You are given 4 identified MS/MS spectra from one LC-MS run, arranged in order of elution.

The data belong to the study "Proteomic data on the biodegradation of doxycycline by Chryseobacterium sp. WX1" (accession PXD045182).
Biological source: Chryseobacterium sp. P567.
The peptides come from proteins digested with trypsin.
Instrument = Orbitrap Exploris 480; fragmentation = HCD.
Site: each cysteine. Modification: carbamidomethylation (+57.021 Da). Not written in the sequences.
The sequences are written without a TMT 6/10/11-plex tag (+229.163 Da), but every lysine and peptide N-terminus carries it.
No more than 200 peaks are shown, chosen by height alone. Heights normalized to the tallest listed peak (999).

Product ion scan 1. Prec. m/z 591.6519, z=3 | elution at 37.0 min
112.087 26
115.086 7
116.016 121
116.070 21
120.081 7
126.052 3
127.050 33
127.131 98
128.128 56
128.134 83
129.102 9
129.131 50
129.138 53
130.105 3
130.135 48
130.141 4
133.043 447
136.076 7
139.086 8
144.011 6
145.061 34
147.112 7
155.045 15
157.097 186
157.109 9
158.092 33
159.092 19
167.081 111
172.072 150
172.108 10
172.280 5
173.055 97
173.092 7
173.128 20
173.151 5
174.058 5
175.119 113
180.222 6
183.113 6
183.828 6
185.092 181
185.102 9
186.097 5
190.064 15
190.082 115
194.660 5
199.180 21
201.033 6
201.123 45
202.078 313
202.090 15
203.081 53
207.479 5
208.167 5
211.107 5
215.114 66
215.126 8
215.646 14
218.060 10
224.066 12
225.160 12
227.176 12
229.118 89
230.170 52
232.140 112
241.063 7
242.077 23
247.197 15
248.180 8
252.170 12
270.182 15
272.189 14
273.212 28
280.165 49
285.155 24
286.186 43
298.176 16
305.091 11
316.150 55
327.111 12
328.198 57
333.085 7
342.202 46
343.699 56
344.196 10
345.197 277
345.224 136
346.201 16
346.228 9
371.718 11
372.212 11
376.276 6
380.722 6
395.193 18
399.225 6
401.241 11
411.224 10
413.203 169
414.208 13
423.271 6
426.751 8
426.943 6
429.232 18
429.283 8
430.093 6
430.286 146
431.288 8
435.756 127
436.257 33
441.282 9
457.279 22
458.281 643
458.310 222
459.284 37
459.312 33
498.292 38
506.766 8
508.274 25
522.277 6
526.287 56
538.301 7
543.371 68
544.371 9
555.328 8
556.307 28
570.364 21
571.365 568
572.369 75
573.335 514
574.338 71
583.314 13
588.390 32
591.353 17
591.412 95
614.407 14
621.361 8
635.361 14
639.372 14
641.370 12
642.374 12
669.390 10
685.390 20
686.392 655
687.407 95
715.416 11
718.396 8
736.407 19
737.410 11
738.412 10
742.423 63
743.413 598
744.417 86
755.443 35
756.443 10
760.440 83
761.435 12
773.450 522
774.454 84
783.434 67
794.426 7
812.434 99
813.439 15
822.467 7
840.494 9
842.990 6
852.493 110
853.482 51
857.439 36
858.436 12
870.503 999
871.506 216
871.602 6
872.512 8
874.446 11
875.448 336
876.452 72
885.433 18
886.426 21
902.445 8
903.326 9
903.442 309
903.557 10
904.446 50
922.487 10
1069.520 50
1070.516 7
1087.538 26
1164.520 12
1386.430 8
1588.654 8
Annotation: 175.119 -> y1 +R, 232.140 -> y2 +G, 345.224 -> y3 +I, 458.310 -> y4 +I, 573.335 -> y5 +D, 773.450 -> y7 +SI, 870.503 -> y8 +P, 435.756 -> y8++, 345.197 -> b1 +D, 458.281 -> b2 +I, 571.365 -> b3 +I, 686.392 -> b4 +D, 743.413 -> b5 +G, 903.442 -> b6 +C, 1087.538 -> b8 +PS, 157.109 -> y1-H2O, 158.092 -> y1-NH3, 215.114 -> y2-NH3, 328.198 -> y3-NH3, 441.282 -> y4-NH3, 555.328 -> y5-H2O, 556.307 -> y5-NH3, 669.390 -> y6-NH3, 755.443 -> y7-H2O, 852.493 -> y8-H2O, 853.482 -> y8-NH3, 426.751 -> y8-H2O++, 506.766 -> y9-H2O++, 885.433 -> b6-H2O, 1069.520 -> b8-H2O, 430.286 -> a2, 543.371 -> a3, 715.416 -> a5, 875.448 -> a6, 145.061 -> internal-DG-CO, 157.097 -> internal-PS-CO, 167.081 -> internal-PS-H2O, 173.055 -> internal-DG, 173.128 -> internal-SI-CO, 183.113 -> internal-SI-H2O, 185.092 -> internal-PS, 190.064 -> internal-GC-CO, 199.180 -> internal-II-CO, 201.123 -> internal-SI, 218.060 -> internal-GC, 227.176 -> internal-II, 229.118 -> internal-ID, 280.165 -> internal-PSI-H2O, 298.176 -> internal-PSI, 316.150 -> internal-SID, 333.085 -> internal-DGC, 342.202 -> internal-IID, 399.225 -> internal-IIDG, 413.203 -> internal-PSID, 429.232 -> internal-SIDI, 526.287 -> internal-PSIDI, 639.372 -> internal-PSIDII, 112.087 -> immonium R-NH3, 133.043 -> immonium C(cam), 230.170 -> cleaved tag, 127.131 -> reporter ion, 128.128 -> reporter ion, 128.134 -> reporter ion, 129.131 -> reporter ion, 129.138 -> reporter ion, 130.135 -> reporter ion, 130.141 -> reporter ion, 186.097 -> internal-PS M+1, 346.201 -> b1 M+1, 346.228 -> y3 M+1, 414.208 -> internal-PSID M+1, 431.288 -> a2 M+1, 436.257 -> y8++ M+1, 459.284 -> b2 M+1, 459.312 -> y4 M+1, 544.371 -> a3 M+1, 572.369 -> b3 M+1, 574.338 -> y5 M+1, 744.417 -> b5 M+1, 756.443 -> y7-H2O M+1, 774.454 -> y7 M+1, 871.506 -> y8 M+1, 872.512 -> y8 M+2, 876.452 -> a6 M+1, 904.446 -> b6 M+1, 1070.516 -> b8-H2O M+1
Best candidate: DIIDGCPSIDIIGR (prob. 99%)
Modified residues: only the fixed ones
Monoisotopic mass: 1771.9341 Da
From protein: 3-phosphoglycerate dehydrogenase (EU348_09225, A0A411DM41)
Order not fixed by the main ion series: none

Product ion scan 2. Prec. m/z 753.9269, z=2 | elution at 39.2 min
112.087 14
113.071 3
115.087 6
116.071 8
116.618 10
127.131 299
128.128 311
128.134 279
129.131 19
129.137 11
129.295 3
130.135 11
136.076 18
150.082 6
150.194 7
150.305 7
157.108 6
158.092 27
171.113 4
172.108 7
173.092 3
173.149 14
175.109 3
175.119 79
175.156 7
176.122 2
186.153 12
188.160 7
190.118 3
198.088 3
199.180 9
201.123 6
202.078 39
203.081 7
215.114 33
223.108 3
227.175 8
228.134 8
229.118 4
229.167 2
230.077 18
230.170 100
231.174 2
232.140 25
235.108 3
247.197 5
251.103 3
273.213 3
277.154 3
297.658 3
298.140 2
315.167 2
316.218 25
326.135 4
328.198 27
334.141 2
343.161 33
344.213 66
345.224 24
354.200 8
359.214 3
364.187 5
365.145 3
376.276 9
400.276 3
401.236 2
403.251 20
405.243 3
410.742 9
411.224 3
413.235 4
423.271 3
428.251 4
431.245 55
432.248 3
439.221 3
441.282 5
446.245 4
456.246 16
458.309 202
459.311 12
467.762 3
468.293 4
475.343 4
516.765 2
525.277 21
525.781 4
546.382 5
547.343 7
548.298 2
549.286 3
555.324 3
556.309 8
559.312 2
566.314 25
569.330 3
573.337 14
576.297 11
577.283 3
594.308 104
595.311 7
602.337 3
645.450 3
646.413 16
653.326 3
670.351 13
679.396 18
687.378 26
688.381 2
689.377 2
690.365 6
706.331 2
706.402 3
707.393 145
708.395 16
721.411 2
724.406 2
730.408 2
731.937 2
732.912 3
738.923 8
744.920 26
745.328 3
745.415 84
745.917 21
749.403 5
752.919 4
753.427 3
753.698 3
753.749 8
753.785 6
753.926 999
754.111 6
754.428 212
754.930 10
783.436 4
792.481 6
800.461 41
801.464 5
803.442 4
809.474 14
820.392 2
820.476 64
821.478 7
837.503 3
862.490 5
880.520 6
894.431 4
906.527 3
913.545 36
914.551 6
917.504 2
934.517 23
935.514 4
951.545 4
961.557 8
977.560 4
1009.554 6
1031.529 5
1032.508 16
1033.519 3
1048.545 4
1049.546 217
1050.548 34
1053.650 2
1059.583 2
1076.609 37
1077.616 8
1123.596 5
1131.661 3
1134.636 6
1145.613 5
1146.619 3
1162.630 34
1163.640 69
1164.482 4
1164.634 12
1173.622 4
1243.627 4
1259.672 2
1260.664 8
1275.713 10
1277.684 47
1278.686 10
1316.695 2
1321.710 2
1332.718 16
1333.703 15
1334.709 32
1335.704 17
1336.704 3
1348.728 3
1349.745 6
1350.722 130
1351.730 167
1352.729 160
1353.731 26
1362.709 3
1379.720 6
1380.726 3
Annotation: 175.119 -> y1 +R, 232.140 -> y2 +G, 345.224 -> y3 +L, 458.309 -> y4 +I, 573.337 -> y5 +D, 687.378 -> y6 +N, 800.461 -> y7 +I, 913.545 -> y8 +I, 1076.609 -> y9 +Y, 1163.640 -> y10 +S, 344.213 -> b1 +N, 431.245 -> b2 +S, 594.308 -> b3 +Y, 707.393 -> b4 +I, 820.476 -> b5 +I, 934.517 -> b6 +N, 1049.546 -> b7 +D, 1162.630 -> b8 +I, 1275.713 -> b9 +L, 157.108 -> y1-H2O, 158.092 -> y1-NH3, 215.114 -> y2-NH3, 328.198 -> y3-NH3, 441.282 -> y4-NH3, 555.324 -> y5-H2O, 556.309 -> y5-NH3, 670.351 -> y6-NH3, 783.436 -> y7-NH3, 1059.583 -> y9-NH3, 413.235 -> b2-H2O, 576.297 -> b3-H2O, 577.283 -> b3-NH3, 689.377 -> b4-H2O, 690.365 -> b4-NH3, 803.442 -> b5-NH3, 1031.529 -> b7-H2O, 1145.613 -> b8-NH3, 316.218 -> a1, 403.251 -> a2, 566.314 -> a3, 679.396 -> a4, 792.481 -> a5, 906.527 -> a6, 1134.636 -> a8, 744.920 -> parent-H2O++, 745.415 -> parent-NH3++, 753.926 -> parent++, 171.113 -> internal-LG, 199.180 -> internal-II-CO, 201.123 -> internal-DI-CO, 223.108 -> internal-SY-CO, 227.175 -> internal-II, 228.134 -> internal-IN, 229.118 -> internal-DI, 230.077 -> internal-ND, 251.103 -> internal-SY, 277.154 -> internal-YI, 343.161 -> internal-IND, 364.187 -> internal-SYI, 456.246 -> internal-IIND, 112.087 -> immonium R-NH3, 136.076 -> immonium Y, 230.170 -> cleaved tag, 127.131 -> reporter ion, 128.128 -> reporter ion, 128.134 -> reporter ion, 129.131 -> reporter ion, 129.137 -> reporter ion, 130.135 -> reporter ion, 176.122 -> y1 M+1, 231.174 -> cleaved tag M+1, 432.248 -> b2 M+1, 459.311 -> y4 M+1, 595.311 -> b3 M+1, 688.381 -> y6 M+1, 708.395 -> b4 M+1, 745.917 -> parent-NH3++ M+1, 754.428 -> parent++ M+1, 754.930 -> parent++ M+2, 801.464 -> y7 M+1, 821.478 -> b5 M+1, 914.551 -> y8 M+1, 935.514 -> b6 M+1, 1050.548 -> b7 M+1, 1077.616 -> y9 M+1, 1146.619 -> b8-NH3 M+1, 1164.634 -> y10 M+1
Best candidate: NSYIINDILGR (prob. 99%)
Modified residues: only the fixed ones
Monoisotopic mass: 1505.8405 Da
From protein: Alcaligin biosynthesis protein (EU348_10540, A0A411DMM4)
Order not fixed by the main ion series: none

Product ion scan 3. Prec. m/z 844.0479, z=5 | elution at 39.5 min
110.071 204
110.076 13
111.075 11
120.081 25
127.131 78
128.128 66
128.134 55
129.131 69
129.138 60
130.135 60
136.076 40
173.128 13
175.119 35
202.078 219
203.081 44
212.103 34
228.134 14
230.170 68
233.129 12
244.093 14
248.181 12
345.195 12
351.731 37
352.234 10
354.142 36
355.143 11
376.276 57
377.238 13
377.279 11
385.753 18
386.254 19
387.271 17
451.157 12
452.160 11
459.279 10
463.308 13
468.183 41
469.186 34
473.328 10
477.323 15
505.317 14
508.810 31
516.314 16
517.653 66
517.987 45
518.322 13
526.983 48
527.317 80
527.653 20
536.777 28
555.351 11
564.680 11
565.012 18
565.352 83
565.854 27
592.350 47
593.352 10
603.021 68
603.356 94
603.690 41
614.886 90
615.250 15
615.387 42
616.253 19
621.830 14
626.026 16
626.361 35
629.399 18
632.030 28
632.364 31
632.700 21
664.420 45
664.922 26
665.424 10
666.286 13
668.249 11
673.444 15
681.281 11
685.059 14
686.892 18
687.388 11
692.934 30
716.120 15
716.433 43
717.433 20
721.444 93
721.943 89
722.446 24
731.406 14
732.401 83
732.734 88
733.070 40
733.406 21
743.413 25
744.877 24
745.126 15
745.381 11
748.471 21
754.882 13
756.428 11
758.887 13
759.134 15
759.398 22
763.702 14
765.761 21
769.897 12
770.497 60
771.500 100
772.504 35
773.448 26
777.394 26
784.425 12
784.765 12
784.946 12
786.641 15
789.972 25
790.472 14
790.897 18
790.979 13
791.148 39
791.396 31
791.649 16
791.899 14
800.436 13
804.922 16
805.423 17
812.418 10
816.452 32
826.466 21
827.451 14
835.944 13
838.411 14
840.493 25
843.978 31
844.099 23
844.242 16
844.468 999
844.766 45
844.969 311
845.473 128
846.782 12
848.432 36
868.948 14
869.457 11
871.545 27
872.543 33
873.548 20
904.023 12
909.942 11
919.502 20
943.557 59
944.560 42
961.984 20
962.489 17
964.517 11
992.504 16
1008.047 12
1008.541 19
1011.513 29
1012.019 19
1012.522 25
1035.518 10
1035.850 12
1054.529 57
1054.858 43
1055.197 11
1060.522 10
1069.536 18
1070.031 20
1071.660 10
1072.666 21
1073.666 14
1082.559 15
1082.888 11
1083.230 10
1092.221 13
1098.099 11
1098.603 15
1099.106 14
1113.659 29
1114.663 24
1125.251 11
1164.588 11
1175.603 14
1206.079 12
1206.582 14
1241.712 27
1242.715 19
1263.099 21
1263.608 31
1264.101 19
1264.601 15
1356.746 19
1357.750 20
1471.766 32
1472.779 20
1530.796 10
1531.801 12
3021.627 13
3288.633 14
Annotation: 175.119 -> y1 +R, 387.271 -> y3 +VL, 516.314 -> y4 +E, 629.399 -> y5 +I, 716.433 -> y6 +S, 943.557 -> y8 +VQ, 1113.659 -> y10 +GI, 1241.712 -> y12 +GA, 1356.746 -> y13 +D, 1471.766 -> y14 +D, 804.922 -> y15++ +H, 868.948 -> y17++ +GA, 961.984 -> y19++ +GE, 1011.513 -> y20++ +V, 1263.099 -> y24++, 351.731 -> b2++ +KD, 459.279 -> b4++ +QS, 508.810 -> b5++ +V, 565.352 -> b6++ +I, 614.886 -> b7++ +V, 664.420 -> b8++ +V, 692.934 -> b9++ +G, 721.444 -> b10++ +G, 789.972 -> b11++ +H, 526.983 -> b11+++, 564.680 -> b12+++ +L, 904.023 -> b13++ +D, 603.021 -> b13+++, 632.030 -> b14+++ +S, 1098.099 -> b16++ +WD, 732.401 -> b16+++, 784.425 -> b18+++ +VG, 827.451 -> b19+++ +E, 992.504 -> b24+++, 1060.522 -> y21-NH3++, 244.093 -> internal-GEG, 110.071 -> immonium H, 230.170 -> cleaved tag, 127.131 -> reporter ion, 128.128 -> reporter ion, 128.134 -> reporter ion, 129.131 -> reporter ion, 129.138 -> reporter ion, 130.135 -> reporter ion, 111.075 -> immonium H M+1, 352.234 -> b2++ M+1, 527.317 -> b11+++ M+1, 527.653 -> b11+++ M+2, 565.012 -> b12+++ M+1, 565.854 -> b6++ M+1, 603.356 -> b13+++ M+1, 603.690 -> b13+++ M+2, 615.387 -> b7++ M+1, 632.364 -> b14+++ M+1, 632.700 -> b14+++ M+2, 664.922 -> b8++ M+1, 665.424 -> b8++ M+2, 717.433 -> y6 M+1, 721.943 -> b10++ M+1, 722.446 -> b10++ M+2, 732.734 -> b16+++ M+1, 733.070 -> b16+++ M+2, 733.406 -> b16+++ M+3, 784.765 -> b18+++ M+1, 790.472 -> b11++ M+1, 790.979 -> b11++ M+2, 805.423 -> y15++ M+1, 869.457 -> y17++ M+1, 944.560 -> y8 M+1, 962.489 -> y19++ M+1, 1012.019 -> y20++ M+1, 1012.522 -> y20++ M+2, 1098.603 -> b16++ M+1, 1099.106 -> b16++ M+2, 1114.663 -> y10 M+1, 1242.715 -> y12 M+1, 1263.608 -> y24++ M+1, 1264.101 -> y24++ M+2, 1264.601 -> y24++ M+3, 1357.750 -> y13 M+1, 1472.779 -> y14 M+1
Best candidate: KDQSVIVVGGHLDSWDVGEGAHDDGAGIVQSIEVLR (prob. 99%)
Modified residues: only the fixed ones
Monoisotopic mass: 4215.1966 Da
Order not fixed by the main ion series: K1-D2, Q3-S4, W15-D16, G20-A21, G25-A26, G27-I28, V29-Q30, V34-L35

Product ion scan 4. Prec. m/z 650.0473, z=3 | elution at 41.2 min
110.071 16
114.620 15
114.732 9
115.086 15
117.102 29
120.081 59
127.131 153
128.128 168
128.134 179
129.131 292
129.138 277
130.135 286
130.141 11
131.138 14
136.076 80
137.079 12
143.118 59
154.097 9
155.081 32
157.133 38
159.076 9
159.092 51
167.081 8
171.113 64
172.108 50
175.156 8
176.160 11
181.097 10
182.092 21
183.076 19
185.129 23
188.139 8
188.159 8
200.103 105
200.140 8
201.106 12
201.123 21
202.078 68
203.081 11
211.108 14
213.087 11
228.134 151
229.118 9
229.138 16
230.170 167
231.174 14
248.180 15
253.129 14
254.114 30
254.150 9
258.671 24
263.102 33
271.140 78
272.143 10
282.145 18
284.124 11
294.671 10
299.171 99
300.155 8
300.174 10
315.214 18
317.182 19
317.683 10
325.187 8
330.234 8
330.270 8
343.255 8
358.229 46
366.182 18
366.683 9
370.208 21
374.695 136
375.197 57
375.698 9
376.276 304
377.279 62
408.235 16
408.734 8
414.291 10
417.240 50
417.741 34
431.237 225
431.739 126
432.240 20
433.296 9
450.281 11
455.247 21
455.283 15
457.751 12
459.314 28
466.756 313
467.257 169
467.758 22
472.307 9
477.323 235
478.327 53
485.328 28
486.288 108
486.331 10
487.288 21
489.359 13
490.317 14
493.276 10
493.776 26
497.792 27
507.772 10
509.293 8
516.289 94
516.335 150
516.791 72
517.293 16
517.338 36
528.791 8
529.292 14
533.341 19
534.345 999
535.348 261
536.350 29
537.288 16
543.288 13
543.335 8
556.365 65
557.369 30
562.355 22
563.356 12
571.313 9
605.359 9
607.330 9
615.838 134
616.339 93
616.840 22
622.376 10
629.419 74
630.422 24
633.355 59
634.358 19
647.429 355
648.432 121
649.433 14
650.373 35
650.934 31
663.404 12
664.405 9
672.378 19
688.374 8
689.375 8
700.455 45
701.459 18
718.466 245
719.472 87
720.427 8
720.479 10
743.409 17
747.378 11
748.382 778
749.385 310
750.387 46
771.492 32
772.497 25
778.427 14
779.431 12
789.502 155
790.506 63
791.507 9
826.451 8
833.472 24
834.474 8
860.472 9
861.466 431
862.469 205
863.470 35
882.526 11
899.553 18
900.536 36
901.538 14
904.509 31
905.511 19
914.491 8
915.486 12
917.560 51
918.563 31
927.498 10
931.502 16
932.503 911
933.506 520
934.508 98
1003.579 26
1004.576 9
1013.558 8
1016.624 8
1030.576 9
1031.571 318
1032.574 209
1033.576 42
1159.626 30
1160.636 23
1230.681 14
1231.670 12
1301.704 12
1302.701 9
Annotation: 376.276 -> y1 +K, 477.323 -> y2 +T, 534.345 -> y3 +G, 647.429 -> y4 +L, 718.466 -> y5 +A, 789.502 -> y6 +A, 917.560 -> y7 +Q, 1016.624 -> y8 +V, 358.229 -> b1 +Q, 486.288 -> b2 +Q, 633.355 -> b3 +F, 748.382 -> b4 +D, 861.466 -> b5 +I, 932.503 -> b6 +A, 1031.571 -> b7 +V, 1159.626 -> b8 +Q, 1301.704 -> b10 +AA, 459.314 -> y2-H2O, 516.335 -> y3-H2O, 258.671 -> y3-H2O++, 629.419 -> y4-H2O, 315.214 -> y4-H2O++, 700.455 -> y5-H2O, 771.492 -> y6-H2O, 899.553 -> y7-H2O, 900.536 -> y7-NH3, 450.281 -> y7-H2O++, 914.491 -> b6-H2O, 1013.558 -> b7-H2O, 330.234 -> a1, 605.359 -> a3, 833.472 -> a5, 904.509 -> a6, 1003.579 -> a7, 143.118 -> internal-AV-CO, 157.133 -> internal-IA-CO, 159.076 -> internal-GT, 171.113 -> internal-AV, 172.108 -> internal-QA-CO, 185.129 -> internal-IA, 200.103 -> internal-QA, 200.140 -> internal-VQ-CO, 201.123 -> internal-DI-CO, 228.134 -> internal-VQ, 229.118 -> internal-DI, 263.102 -> internal-FD, 271.140 -> internal-QAA, 299.171 -> internal-AVQ, 300.155 -> internal-DIA, 370.208 -> internal-AVQA, 120.081 -> immonium F, 230.170 -> cleaved tag, 127.131 -> reporter ion, 128.128 -> reporter ion, 128.134 -> reporter ion, 129.131 -> reporter ion, 129.138 -> reporter ion, 130.135 -> reporter ion, 130.141 -> reporter ion, 131.138 -> reporter ion, 201.106 -> internal-QA M+1, 229.138 -> internal-VQ M+1, 231.174 -> cleaved tag M+1, 272.143 -> internal-QAA M+1, 300.174 -> internal-AVQ M+1, 377.279 -> y1 M+1, 478.327 -> y2 M+1, 487.288 -> b2 M+1, 517.338 -> y3-H2O M+1, 535.348 -> y3 M+1, 536.350 -> y3 M+2, 630.422 -> y4-H2O M+1, 634.358 -> b3 M+1, 648.432 -> y4 M+1, 649.433 -> y4 M+2, 701.459 -> y5-H2O M+1, 719.472 -> y5 M+1, 720.479 -> y5 M+2, 749.385 -> b4 M+1, 750.387 -> b4 M+2, 772.497 -> y6-H2O M+1, 790.506 -> y6 M+1, 791.507 -> y6 M+2, 834.474 -> a5 M+1, 862.469 -> b5 M+1, 863.470 -> b5 M+2, 901.538 -> y7-NH3 M+1, 905.511 -> a6 M+1, 918.563 -> y7 M+1, 933.506 -> b6 M+1, 934.508 -> b6 M+2, 1004.576 -> a7 M+1, 1032.574 -> b7 M+1, 1033.576 -> b7 M+2, 1160.636 -> b8 M+1, 1302.701 -> b10 M+1
Best candidate: QQFDIAVQAALGTK (prob. 99%)
Modified residues: only the fixed ones
Monoisotopic mass: 1947.1195 Da
Order not fixed by the main ion series: none